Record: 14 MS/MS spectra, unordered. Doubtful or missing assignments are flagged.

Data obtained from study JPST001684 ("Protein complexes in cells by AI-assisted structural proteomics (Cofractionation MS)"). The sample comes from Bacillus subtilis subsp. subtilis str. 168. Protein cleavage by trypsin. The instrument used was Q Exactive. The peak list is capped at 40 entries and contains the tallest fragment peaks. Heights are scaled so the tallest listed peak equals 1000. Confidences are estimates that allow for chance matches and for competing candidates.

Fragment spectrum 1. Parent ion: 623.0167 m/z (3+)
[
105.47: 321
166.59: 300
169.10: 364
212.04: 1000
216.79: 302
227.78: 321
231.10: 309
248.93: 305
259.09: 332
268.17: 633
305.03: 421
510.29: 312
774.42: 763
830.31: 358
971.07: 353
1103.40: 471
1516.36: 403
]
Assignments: y6+ 774.42, b2+ 259.09, a2+ 231.10
ID: EEVPAVIELLVMQQIR (prob. 60%) / other (prob. 40%)

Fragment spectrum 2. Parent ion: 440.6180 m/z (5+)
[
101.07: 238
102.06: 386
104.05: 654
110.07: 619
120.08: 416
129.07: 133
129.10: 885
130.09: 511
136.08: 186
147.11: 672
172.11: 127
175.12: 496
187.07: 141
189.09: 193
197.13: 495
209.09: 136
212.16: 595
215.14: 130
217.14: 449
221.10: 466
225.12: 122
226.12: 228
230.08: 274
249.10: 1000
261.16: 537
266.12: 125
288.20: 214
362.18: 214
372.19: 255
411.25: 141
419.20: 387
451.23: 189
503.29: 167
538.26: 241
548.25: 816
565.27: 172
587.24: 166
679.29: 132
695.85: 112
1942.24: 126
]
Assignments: y1+ 147.11, y2+ 261.16, y4+ 503.29, y11++ 695.85, b2+ 266.12, b5+ 565.27, y1-H2O+ 129.10, y1-NH3+ 130.09, y3-H2O+ 372.19, b2-NH3+ 249.10, b3-NH3+ 362.18, b4-NH3+ 419.20, b5-NH3+ 548.25, b6-NH3+ 679.29, a1+ 101.07, internal GE 187.07, immonium E 102.06, immonium M 104.05, immonium H 110.07
ID: QHIGEMIEENHHLQLENK (prob. 90%)
Elemental formula: C93H147N29O31S; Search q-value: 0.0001

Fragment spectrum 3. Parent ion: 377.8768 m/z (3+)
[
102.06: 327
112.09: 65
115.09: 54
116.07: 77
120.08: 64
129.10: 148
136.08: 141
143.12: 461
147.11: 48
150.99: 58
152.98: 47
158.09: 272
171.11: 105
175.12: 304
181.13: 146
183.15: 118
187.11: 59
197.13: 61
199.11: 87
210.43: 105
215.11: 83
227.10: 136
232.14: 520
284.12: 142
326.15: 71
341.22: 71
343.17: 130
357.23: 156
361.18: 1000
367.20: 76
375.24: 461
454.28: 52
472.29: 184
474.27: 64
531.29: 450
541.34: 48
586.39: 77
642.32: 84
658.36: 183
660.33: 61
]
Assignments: y1+ 175.12, y2+ 232.14, y3+ 361.18, y4+ 474.27, y5+ 531.29, y6+ 660.33, b3+ 375.24, b4+ 472.29, b6+ 658.36, y1-NH3+ 158.09, y2-NH3+ 215.11, y3-H2O+ 343.17, y6-H2O+ 642.32, b3-H2O+ 357.23, b4-H2O+ 454.28, internal GI-CO 143.12, internal GI 171.11, internal VP 197.13, internal PE-CO 199.11, internal PE 227.10, internal PEG 284.12, immonium E 102.06, immonium R-NH3 112.09, immonium F 120.08
ID: KFVPEGIEGR (prob. 99%)
Elemental formula: C51H82N14O15; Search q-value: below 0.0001

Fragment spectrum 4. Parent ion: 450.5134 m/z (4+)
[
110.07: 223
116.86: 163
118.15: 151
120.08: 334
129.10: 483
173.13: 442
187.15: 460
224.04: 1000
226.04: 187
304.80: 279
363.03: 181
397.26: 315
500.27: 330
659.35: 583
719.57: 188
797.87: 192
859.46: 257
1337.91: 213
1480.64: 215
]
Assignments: y3+ 397.26, y5+ 659.35, y7+ 859.46, y1-H2O+ 129.10, a2+ 187.15, internal IKEE 500.27, immonium H 110.07, immonium F 120.08
ID: LTIKEELLTVFDHLK (prob. 60%) / other (prob. 40%)

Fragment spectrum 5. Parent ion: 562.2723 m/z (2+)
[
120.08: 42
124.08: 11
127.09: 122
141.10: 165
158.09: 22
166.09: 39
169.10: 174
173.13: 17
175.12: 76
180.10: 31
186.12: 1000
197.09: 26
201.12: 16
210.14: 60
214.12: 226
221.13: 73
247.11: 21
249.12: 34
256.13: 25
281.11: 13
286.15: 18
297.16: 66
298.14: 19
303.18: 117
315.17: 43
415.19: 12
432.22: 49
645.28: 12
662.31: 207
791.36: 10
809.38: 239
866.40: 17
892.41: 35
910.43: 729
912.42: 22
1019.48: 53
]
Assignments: y1+ 175.12, y2+ 303.18, y3+ 432.22, y5+ 662.31, y6+ 809.38, y7+ 910.43, b2+ 214.12, b3+ 315.17, y1-NH3+ 158.09, y2-NH3+ 286.15, y3-NH3+ 415.19, y5-NH3+ 645.28, y6-H2O+ 791.36, y7-H2O+ 892.41, b2-NH3+ 197.09, b3-H2O+ 297.16, b3-NH3+ 298.14, a2+ 186.12, internal VT-CO 173.13, internal VT 201.12, internal TF-CO 221.13, internal TF 249.12, immonium F 120.08
ID: NVTFTEEQR (prob. 99%)
Elemental formula: C47H74N14O18; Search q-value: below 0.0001

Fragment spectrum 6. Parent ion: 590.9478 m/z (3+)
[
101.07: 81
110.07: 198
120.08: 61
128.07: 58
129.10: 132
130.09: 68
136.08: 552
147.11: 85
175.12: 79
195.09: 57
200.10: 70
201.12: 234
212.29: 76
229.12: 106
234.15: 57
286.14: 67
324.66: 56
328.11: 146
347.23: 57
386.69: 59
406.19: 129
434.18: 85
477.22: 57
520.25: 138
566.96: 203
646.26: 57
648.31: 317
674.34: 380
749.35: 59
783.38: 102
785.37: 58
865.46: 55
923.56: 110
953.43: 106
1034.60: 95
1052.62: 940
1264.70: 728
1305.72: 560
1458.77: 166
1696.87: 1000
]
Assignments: y1+ 147.11, y2+ 234.15, y3+ 347.23, y6+ 674.34, b4+ 520.25, b5+ 648.31, b5++ 324.66, b6++ 406.19, y1-H2O+ 129.10, y1-NH3+ 130.09, y7-NH3+ 785.37, internal PDD 328.11, immonium Q 101.07, immonium Y 136.08
ID: RAYEQYSAQPDDLSK (prob. 99%)
Elemental formula: C76H115N21O28; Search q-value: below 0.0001

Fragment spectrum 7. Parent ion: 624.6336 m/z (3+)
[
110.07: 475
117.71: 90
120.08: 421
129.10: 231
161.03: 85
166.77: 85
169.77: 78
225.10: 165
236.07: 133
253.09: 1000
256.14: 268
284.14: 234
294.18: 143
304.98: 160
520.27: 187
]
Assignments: y2+ 294.18, y4+ 520.27, b2+ 253.09, y1-H2O+ 129.10, a2+ 225.10, internal PW-CO 256.14, internal PW 284.14, immonium H 110.07, immonium F 120.08
ID: DHPWFVASQFHPEFK (prob. 60%) / other (prob. 40%)

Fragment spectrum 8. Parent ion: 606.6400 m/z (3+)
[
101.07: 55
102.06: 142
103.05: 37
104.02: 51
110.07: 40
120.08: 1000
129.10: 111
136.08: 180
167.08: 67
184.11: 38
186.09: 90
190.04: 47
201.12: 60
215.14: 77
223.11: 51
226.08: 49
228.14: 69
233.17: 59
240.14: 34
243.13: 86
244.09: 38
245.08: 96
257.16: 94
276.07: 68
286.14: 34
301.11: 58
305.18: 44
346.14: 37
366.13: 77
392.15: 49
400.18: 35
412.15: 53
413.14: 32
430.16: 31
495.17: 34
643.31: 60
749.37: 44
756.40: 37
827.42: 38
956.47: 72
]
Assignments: y3+ 305.18, y7+ 749.37, b5+ 643.31, b6+ 756.40, b7+ 827.42, b8+ 956.47, y1-H2O+ 129.10, b3-H2O++ 184.11, immonium E 102.06
ID: RDLEELAELESLDTGK (prob. 90%)
Elemental formula: C76H128N20O31; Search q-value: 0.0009

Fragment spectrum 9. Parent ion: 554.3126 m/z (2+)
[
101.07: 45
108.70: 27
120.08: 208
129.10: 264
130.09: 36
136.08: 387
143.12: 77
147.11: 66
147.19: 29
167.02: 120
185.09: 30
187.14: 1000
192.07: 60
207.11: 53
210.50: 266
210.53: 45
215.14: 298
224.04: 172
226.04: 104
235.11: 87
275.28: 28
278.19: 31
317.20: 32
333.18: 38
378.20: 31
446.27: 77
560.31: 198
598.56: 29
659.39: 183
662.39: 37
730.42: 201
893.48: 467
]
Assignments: y3+ 333.18, y4+ 446.27, y5+ 560.31, y6+ 659.39, y7+ 730.42, y8+ 893.48, b2+ 215.14, b3+ 378.20, a2+ 187.14, internal YA-CO 207.11, internal YA 235.11, immonium Y 136.08
ID: TLYAVNLTGR (prob. 99%)
Elemental formula: C49H82N14O15; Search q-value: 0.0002

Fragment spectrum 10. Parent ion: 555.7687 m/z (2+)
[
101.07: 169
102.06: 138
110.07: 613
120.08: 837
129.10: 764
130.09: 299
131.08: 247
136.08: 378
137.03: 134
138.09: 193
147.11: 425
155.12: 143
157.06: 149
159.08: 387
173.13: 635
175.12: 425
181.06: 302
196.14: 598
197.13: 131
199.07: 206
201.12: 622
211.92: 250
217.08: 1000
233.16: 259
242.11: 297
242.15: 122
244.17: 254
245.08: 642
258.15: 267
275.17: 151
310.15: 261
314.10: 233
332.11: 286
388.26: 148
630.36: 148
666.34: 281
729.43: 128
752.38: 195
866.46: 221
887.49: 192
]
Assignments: y1+ 147.11, y2+ 275.17, y3+ 388.26, y5+ 666.34, y7+ 866.46, b2+ 245.08, b3+ 332.11, y1-H2O+ 129.10, y1-NH3+ 130.09, y2-NH3+ 258.15, b3-H2O+ 314.10, a2+ 217.08, immonium Q 101.07, immonium E 102.06, immonium Y 136.08
ID: DESIYDIQK (prob. 99%)
Elemental formula: C48H75N11O19; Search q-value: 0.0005

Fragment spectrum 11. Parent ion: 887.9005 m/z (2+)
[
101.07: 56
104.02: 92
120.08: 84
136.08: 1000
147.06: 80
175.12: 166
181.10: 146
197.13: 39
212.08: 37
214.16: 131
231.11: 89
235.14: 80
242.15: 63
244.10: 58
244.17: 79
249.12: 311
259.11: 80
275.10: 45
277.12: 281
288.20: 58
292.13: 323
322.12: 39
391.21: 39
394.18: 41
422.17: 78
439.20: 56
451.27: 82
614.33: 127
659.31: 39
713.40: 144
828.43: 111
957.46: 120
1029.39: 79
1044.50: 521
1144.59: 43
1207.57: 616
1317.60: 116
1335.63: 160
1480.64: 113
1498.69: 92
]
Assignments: y1+ 175.12, y2+ 288.20, y3+ 451.27, y4+ 614.33, y5+ 713.40, y6+ 828.43, y7+ 957.46, y8+ 1044.50, y9+ 1207.57, y10+ 1335.63, y11+ 1498.69, b2+ 277.12, y10-H2O+ 1317.60, y10-H2O++ 659.31, b2-H2O+ 259.11, b3-H2O+ 422.17, a2+ 249.12, internal YQ 292.13, internal FYQ 439.20, immonium Q 101.07, immonium F 120.08, immonium Y 136.08
ID: EFYQYSEDVYYIR (prob. 99%)
Elemental formula: C84H111N17O26; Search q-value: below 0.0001

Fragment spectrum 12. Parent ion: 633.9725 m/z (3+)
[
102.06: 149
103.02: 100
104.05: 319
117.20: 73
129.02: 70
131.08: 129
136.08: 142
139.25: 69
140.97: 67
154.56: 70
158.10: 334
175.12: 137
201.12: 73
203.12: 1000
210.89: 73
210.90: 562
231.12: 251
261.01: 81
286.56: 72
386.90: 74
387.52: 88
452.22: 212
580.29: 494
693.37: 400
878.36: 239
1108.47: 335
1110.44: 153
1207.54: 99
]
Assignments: y1+ 175.12, y3+ 452.22, y4+ 580.29, y5+ 693.37, b2+ 231.12, b9+ 1108.47, b10+ 1207.54, a2+ 203.12, immonium E 102.06, immonium M 104.05, immonium Y 136.08
ID: MVYREGQEDVIQYNR (prob. 90%)
Elemental formula: C81H126N24O27S; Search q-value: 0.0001

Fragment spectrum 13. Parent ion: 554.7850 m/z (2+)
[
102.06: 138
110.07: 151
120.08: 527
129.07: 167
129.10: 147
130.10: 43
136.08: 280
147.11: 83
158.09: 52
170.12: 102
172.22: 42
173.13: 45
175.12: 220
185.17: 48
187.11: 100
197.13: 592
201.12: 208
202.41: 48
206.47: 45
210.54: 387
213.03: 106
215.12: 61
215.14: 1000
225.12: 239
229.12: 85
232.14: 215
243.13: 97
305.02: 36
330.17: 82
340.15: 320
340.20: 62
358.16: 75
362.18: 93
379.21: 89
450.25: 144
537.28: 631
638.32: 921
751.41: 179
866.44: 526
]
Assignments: y1+ 175.12, y2+ 232.14, y3+ 379.21, y4+ 450.25, y5+ 537.28, y6+ 638.32, y7+ 751.41, y8+ 866.44, b2+ 243.13, b3+ 358.16, y1-NH3+ 158.09, y2-NH3+ 215.12, y3-NH3+ 362.18, b2-H2O+ 225.12, b3-H2O+ 340.15, a1+ 102.06, a2+ 215.14, a3+ 330.17, internal ID-CO 201.12, internal ID 229.12, immonium F 120.08
ID: EIDLTSAFGR (prob. 99%)
Elemental formula: C48H77N13O17; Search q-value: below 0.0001

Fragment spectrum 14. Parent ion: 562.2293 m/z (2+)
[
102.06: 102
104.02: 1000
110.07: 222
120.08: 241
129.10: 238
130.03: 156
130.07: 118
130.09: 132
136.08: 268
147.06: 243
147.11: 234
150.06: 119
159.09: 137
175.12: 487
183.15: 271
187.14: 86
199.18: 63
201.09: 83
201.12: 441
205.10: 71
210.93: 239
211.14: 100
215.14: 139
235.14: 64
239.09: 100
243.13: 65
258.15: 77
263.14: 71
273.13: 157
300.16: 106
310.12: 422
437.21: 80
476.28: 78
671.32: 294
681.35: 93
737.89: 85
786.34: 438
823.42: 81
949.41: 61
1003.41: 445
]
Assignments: y1+ 175.12, y3+ 437.21, y5+ 671.32, y6+ 786.34, y7+ 949.41, a1+ 147.06, a2+ 310.12, immonium F 120.08, immonium Y 136.08
ID: C[+71.0371]YDSFFDR (prob. 90%)